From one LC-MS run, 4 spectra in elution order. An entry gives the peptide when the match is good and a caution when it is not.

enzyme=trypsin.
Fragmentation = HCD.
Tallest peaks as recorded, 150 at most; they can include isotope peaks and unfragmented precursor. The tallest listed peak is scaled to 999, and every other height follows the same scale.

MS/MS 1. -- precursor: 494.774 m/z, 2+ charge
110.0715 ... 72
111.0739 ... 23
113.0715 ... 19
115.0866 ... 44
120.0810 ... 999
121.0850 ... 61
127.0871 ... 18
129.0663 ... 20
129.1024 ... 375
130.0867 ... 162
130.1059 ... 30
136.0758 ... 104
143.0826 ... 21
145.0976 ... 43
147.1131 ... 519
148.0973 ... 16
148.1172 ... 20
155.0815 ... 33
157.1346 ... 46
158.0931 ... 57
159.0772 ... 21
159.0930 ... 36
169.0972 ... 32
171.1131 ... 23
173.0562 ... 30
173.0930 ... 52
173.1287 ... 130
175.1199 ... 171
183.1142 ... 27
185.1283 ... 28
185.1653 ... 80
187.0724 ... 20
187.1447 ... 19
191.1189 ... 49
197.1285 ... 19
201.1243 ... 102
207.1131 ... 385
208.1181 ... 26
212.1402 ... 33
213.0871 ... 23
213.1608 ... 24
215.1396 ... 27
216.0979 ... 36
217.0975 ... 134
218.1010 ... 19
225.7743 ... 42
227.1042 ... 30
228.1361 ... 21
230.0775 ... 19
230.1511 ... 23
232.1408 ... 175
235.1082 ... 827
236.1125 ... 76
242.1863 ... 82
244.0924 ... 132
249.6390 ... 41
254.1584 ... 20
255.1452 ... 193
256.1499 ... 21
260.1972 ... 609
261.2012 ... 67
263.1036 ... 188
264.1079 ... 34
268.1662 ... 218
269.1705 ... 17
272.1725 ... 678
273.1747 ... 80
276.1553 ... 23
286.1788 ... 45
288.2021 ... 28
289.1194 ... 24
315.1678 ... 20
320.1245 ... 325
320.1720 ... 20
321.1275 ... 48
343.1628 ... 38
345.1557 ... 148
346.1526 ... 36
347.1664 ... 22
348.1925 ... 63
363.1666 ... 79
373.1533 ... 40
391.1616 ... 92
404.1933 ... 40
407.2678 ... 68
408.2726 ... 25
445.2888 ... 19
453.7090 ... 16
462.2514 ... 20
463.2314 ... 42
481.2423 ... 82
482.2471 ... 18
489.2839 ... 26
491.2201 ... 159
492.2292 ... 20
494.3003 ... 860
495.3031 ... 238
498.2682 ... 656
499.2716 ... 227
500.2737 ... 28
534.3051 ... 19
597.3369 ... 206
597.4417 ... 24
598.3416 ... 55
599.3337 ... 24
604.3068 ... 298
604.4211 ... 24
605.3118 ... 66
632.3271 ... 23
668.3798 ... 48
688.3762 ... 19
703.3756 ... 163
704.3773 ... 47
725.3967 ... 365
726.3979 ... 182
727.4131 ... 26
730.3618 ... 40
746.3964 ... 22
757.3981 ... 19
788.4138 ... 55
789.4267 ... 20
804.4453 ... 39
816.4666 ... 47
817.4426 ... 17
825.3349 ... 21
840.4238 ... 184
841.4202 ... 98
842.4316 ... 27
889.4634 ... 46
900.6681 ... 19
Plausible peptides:
- ATLVISGDGR (90%)
PTMs: none
Cleavage: one end was not made by the enzyme
Stretches of unproven order: A1-T2
Fragment assignments: y1 at 175.1199, y2 at 232.1408, y3 at 347.1664, y4 at 404.1933, y5 at 491.2201, y6 at 604.3068, y7 at 703.3756, y8 at 816.4666, b2 at 173.0930, b3 at 286.1788, b8 at 757.3981, y1-NH3 at 158.0931, b2-H2O at 155.0815, b3-H2O at 268.1662, a2 at 145.0976, b3-H2O M+1 at 269.1705, y6 M+1 at 605.3118, y7 M+1 at 704.3773

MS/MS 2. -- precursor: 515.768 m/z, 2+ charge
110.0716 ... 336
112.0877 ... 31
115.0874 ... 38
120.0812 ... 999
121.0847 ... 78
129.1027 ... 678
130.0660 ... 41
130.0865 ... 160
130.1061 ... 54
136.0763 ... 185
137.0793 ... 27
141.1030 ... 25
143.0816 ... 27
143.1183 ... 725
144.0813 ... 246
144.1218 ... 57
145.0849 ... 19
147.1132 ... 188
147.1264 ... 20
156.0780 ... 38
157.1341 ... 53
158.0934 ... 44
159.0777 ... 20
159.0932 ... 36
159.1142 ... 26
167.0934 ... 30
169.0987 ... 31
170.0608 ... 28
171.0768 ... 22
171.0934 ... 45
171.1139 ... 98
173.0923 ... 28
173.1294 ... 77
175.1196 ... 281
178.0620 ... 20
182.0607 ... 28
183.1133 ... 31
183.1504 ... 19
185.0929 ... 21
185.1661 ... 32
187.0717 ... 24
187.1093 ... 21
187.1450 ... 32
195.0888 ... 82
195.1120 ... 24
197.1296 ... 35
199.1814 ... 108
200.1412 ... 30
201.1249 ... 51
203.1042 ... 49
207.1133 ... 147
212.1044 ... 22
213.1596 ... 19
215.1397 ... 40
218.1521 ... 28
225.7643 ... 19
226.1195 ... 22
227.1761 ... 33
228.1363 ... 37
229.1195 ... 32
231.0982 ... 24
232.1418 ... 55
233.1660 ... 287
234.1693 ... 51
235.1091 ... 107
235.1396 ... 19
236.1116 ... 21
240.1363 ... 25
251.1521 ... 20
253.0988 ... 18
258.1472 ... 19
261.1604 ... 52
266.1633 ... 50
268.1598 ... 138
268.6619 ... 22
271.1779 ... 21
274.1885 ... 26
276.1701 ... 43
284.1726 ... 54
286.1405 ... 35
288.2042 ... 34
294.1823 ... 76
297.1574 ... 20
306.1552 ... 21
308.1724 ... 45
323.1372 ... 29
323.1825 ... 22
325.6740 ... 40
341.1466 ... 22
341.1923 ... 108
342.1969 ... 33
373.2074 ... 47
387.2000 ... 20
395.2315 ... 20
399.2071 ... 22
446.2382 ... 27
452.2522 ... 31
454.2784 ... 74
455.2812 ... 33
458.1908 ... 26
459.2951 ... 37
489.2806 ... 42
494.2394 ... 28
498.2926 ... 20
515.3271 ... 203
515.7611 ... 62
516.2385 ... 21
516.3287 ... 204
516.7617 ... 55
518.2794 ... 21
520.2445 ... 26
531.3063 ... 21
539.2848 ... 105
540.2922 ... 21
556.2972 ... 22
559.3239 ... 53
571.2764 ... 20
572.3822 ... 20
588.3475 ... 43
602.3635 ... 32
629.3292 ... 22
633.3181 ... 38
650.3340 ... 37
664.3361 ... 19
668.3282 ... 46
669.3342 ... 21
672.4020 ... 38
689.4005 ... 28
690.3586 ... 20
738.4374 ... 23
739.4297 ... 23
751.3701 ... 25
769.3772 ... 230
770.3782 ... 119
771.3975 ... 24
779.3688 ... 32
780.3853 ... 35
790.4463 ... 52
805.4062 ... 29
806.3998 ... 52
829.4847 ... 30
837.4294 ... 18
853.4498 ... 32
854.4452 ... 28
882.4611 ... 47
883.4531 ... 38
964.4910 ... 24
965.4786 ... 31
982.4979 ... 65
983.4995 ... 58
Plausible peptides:
- FLTESGTFK as its M+1 isotope (98%)
PTMs: none
Stretches of unproven order: none
Fragment assignments: y1 at 147.1132, y2 at 294.1823, y3 at 395.2315, y4 at 452.2522, y5 at 539.2848, y6 at 668.3282, y7 at 769.3772, y8 at 882.4611, b2 at 261.1604, y1-H2O at 129.1027, y1-NH3 at 130.0865, y2-H2O at 276.1701, y7-H2O at 751.3701, a2 at 233.1660, F immonium at 120.0812, F immonium M+1 at 121.0847, y1-H2O M+1 at 130.1061, a2 M+1 at 234.1693, y5 M+1 at 540.2922, y6 M+1 at 669.3342, y7 M+1 at 770.3782

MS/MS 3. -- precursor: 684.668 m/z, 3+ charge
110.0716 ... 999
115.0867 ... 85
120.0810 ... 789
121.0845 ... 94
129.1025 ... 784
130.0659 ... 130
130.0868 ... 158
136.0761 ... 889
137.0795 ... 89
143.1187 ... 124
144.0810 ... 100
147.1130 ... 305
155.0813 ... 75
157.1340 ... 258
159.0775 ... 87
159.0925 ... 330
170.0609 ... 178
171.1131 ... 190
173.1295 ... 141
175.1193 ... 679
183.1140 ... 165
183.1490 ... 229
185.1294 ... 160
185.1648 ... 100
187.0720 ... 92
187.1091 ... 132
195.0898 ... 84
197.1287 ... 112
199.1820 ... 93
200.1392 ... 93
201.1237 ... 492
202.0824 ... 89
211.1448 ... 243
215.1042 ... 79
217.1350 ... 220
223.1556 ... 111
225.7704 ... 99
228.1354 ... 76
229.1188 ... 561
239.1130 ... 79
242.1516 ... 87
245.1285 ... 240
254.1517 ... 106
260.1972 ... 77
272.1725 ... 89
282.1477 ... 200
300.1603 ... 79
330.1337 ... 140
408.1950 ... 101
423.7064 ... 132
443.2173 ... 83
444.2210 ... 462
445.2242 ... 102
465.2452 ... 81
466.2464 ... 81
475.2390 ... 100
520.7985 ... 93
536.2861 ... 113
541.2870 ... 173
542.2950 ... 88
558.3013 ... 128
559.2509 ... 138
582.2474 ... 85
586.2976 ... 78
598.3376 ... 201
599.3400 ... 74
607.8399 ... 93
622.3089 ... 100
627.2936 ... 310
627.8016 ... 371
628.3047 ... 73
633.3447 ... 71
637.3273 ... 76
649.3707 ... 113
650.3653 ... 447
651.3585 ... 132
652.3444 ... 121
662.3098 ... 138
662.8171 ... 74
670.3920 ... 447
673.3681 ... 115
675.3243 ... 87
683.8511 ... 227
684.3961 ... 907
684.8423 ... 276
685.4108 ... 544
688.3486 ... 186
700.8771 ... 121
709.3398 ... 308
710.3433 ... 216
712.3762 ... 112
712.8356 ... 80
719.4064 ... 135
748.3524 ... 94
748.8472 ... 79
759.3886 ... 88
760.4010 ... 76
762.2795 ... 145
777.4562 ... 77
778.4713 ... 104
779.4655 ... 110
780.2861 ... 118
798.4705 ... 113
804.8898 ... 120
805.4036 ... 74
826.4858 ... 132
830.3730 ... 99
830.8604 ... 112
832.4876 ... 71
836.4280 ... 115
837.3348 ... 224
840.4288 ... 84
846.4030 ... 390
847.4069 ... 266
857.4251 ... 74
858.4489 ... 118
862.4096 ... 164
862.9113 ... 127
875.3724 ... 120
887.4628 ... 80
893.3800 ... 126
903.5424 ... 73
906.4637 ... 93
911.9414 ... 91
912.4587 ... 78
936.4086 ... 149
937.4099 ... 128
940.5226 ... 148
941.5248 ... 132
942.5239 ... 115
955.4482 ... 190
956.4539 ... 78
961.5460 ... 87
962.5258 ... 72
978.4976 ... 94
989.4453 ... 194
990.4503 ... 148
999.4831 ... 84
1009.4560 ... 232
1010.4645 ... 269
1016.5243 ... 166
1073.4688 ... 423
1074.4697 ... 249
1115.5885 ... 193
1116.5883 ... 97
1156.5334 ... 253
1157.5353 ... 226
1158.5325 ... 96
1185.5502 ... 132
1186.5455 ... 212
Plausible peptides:
- LDVDIATHIHVYDDGPDR as its M+1 isotope (99%)
PTMs: none
Stretches of unproven order: L1-D2, Y12-D13, G15-D17
Fragment assignments: y1 at 175.1193, y4 at 444.2210, y5 at 559.2509, y7 at 837.3348, y8 at 936.4086, y9 at 1073.4688, y10 at 1186.5455, y11^2 at 662.3098, y12^2 at 712.8356, y13^2 at 748.3524, y14^2 at 804.8898, y15^2 at 862.4096, y16^2 at 911.9414, b2 at 229.1188, b4 at 443.2173, b10 at 1115.5885, b10^2 at 558.3013, a2 at 201.1237, H immonium at 110.0716, Y immonium at 136.0761, Y immonium M+1 at 137.0795, y4 M+1 at 445.2242, y11^2 M+1 at 662.8171, y13^2 M+1 at 748.8472, y15^2 M+1 at 862.9113, y8 M+1 at 937.4099, y9 M+1 at 1074.4697, b10 M+1 at 1116.5883

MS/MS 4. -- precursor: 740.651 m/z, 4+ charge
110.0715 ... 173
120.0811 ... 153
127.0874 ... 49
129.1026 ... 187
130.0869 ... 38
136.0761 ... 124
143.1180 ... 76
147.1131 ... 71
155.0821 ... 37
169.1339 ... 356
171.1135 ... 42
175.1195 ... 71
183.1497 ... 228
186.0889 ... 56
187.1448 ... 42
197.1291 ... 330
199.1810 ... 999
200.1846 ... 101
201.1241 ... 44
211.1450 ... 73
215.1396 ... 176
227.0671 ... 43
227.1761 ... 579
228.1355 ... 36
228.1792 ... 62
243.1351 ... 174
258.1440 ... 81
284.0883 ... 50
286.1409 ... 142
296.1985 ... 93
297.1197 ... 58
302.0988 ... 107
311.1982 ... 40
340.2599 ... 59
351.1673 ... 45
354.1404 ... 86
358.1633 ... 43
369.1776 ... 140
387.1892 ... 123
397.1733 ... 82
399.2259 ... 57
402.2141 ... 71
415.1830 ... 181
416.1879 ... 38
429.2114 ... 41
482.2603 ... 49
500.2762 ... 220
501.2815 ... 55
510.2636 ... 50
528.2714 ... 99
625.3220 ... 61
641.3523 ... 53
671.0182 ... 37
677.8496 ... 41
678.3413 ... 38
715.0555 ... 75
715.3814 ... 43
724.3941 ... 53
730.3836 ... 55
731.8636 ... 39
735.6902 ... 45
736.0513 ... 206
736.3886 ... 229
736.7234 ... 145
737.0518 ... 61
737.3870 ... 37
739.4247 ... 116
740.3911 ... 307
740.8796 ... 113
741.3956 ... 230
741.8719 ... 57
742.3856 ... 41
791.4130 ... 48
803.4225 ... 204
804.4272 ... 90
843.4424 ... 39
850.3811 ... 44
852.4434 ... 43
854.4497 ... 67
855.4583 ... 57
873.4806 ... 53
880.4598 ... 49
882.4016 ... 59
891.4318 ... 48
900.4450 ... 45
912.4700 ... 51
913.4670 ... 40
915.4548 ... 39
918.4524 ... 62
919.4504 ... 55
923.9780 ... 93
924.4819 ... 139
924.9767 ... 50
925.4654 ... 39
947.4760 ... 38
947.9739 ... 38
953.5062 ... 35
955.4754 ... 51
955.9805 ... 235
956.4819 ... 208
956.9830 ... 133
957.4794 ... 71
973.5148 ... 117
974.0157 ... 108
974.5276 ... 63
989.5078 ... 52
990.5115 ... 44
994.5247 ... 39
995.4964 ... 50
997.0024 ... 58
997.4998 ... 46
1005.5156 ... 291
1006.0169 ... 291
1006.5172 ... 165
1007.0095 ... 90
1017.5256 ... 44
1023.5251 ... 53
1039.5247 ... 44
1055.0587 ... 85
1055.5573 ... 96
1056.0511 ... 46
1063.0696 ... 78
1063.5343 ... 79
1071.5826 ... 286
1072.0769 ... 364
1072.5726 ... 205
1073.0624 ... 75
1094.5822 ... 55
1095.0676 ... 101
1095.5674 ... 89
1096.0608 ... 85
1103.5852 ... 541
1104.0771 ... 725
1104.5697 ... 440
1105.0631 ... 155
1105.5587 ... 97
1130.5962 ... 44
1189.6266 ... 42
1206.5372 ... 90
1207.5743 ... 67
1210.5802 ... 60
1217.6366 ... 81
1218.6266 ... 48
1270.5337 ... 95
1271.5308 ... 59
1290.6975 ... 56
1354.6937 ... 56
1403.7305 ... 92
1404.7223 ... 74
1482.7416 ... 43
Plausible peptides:
- IILEN(deam)GIPVVSNQVQHSLVDM(ox)RPQQK (50%)
- IILENGIPVVSNQVQHSLVDM(ox)RPQQK as its M+1 isotope (20%)
- IILENGIPVVSNQVQHSIVDM(ox)RPQQK as its M+1 isotope (20%)
Fragment assignments under the best match: y1 at 147.1131, y6 at 803.4225, y6^2 at 402.2141, y7 at 918.4524, y8 at 1017.5256, y9 at 1130.5962, y10 at 1217.6366, y11 at 1354.6937, y11^2 at 677.8496, y12 at 1482.7416, y13^2 at 791.4130, y15^2 at 912.4700, y16^2 at 955.9805, y17^2 at 1005.5156, y18^2 at 1055.0587, y19^2 at 1103.5852, y19^3 at 736.0513, b2 at 227.1761, b3 at 340.2599, b6 at 641.3523, y1-H2O at 129.1026, y1-NH3 at 130.0869, y2-NH3 at 258.1440, y6-CH4SO at 739.4247, y7-CH4SO at 854.4497, y7-H2O at 900.4450, y11-CH4SO at 1290.6975, y15-CH4SO^2 at 880.4598, y16-CH4SO^2 at 923.9780, y16-NH3^2 at 947.4760, y17-CH4SO^2 at 973.5148, y17-NH3^2 at 997.0024, y19-CH4SO^2 at 1071.5826, y19-H2O^2 at 1094.5822, y19-NH3^2 at 1095.0676, a2 at 199.1810, internal GI-CO at 143.1180, internal PV-CO at 169.1339, internal GI at 171.1135, internal IP-CO at 183.1497, internal PV at 197.1291, internal SL at 201.1241, internal IP at 211.1450, internal LE-CO at 215.1396, internal QV at 228.1355, internal LE at 243.1351, internal EN(deam)G-H2O at 284.0883, internal N(deam)GI at 286.1409, internal PVV at 296.1985, internal EN(deam)G at 302.0988, internal LEN(deam) at 358.1633, internal LEN(deam)G at 415.1830, internal VSNQ at 429.2114, H immonium at 110.0715, a2 M+1 at 200.1846, b2 M+1 at 228.1792, internal LEN(deam)G M+1 at 416.1879, y19^3 M+1 at 736.3886, y19^3 M+2 at 736.7234, y19^3 M+3 at 737.0518, y6 M+1 at 804.4272, y7-CH4SO M+1 at 855.4583, y7 M+1 at 919.4504, y16-CH4SO^2 M+1 at 924.4819, y16-CH4SO^2 M+2 at 924.9767, y16-NH3^2 M+1 at 947.9739, y16^2 M+1 at 956.4819, y16^2 M+2 at 956.9830, y16^2 M+3 at 957.4794, y17-CH4SO^2 M+1 at 974.0157, y17-NH3^2 M+1 at 997.4998, y17^2 M+1 at 1006.0169, y17^2 M+2 at 1006.5172, y18^2 M+1 at 1055.5573, y18^2 M+2 at 1056.0511, y19-CH4SO^2 M+1 at 1072.0769, y19-CH4SO^2 M+2 at 1072.5726, y19-NH3^2 M+1 at 1095.5674, y19-NH3^2 M+2 at 1096.0608, y19^2 M+1 at 1104.0771, y19^2 M+2 at 1104.5697, y19^2 M+3 at 1105.0631